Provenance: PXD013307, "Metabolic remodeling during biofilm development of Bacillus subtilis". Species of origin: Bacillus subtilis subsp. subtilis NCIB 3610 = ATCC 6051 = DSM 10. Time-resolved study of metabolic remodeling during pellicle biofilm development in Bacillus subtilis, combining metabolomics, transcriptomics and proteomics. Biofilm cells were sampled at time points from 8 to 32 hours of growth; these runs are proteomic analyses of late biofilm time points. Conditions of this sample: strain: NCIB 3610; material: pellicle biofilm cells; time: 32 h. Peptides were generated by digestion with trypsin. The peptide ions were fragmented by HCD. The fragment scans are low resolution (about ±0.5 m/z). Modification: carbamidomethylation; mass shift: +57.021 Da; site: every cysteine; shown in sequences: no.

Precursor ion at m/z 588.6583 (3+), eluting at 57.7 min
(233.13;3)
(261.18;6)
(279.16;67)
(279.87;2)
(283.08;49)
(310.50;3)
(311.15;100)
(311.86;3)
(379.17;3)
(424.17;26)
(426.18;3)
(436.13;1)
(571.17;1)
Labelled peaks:
m/z 261.18: y4^2
Hits: {"KAFSLEEPIDLFNLK": "tentative"}
Observed mass: 1762.953 Da